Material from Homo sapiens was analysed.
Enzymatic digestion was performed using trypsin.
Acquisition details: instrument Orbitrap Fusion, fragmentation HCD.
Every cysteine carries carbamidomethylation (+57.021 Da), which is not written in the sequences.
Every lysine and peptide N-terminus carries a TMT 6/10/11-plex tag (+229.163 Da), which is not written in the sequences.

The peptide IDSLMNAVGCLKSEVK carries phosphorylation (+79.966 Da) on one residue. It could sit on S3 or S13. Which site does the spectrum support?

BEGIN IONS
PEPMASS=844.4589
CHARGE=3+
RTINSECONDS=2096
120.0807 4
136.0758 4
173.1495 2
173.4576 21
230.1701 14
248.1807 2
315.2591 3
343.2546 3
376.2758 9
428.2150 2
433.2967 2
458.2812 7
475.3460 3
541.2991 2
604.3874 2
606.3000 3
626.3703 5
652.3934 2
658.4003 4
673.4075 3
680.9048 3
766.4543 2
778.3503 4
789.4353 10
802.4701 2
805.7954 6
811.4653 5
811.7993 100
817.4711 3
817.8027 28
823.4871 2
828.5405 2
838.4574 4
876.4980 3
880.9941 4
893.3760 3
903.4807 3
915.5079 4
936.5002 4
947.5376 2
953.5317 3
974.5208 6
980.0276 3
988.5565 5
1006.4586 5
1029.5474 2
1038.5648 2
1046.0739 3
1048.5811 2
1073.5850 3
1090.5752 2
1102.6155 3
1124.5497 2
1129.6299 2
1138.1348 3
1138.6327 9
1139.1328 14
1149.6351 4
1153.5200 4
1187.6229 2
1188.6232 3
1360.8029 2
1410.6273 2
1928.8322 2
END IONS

b5 at 789.4353, b12++ at 880.9941 and b7 at 974.5208 can be matched with the modification on S13, but not with it on S3. It is on S13, making the peptide IDSLMNAVGCLKS(+79.97)EVK.

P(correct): 99%
Identified fragments: 376.2758 y1 | 475.3460 y2 | 604.3874 y3 | 343.2546 b1 | 458.2812 b2 | 658.4003 b4 | 789.4353 b5 | 903.4807 b6 | 974.5208 b7 | 1073.5850 b8 | 880.9941 b12++ | 673.4075 y4-H3PO4 | 652.3934 y7-H3PO4++ | 1360.8029 y8-H3PO4 | 680.9048 y8-H3PO4++ | 988.5565 y14-H3PO4++ | 1046.0739 y15-H3PO4++ | 915.5079 b13-H3PO4++ | 980.0276 b14-H3PO4++ | 315.2591 a1 | 811.7993 precursor-H3PO4+++ | 838.4574 precursor-H2O+++ | 230.1701 intact tag